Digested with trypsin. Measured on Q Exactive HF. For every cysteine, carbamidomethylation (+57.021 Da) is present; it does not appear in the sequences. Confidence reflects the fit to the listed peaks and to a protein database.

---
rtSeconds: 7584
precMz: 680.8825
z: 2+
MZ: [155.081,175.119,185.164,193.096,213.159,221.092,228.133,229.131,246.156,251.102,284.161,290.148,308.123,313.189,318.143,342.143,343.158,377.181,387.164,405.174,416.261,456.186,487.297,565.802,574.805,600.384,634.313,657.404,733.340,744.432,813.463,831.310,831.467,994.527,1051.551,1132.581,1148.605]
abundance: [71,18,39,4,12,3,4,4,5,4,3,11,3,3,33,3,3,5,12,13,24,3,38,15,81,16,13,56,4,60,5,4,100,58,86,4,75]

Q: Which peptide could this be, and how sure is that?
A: LVPGYSSGLAGIAR
How sure: 99%

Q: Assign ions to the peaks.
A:
155.081: internal PG
175.119: y1
185.164: a2
193.096: internal GY-CO
213.159: b2
221.092: internal GY
229.131: y2-NH3
246.156: y2
251.102: internal YS
308.123: internal GYS
313.189: internal AGIA
318.143: internal PGY
405.174: internal PGYS
416.261: y4
487.297: y5
565.802: y12-H2O++
574.805: y12++
600.384: y6
657.404: y7
744.432: y8
813.463: y9-H2O
831.467: y9
994.527: y10
1051.551: y11
1148.605: y12

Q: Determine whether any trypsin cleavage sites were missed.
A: Zero.

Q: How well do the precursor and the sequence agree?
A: m/z (calc) = 680.8828; error = -0.4 ppm.

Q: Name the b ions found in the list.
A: b2.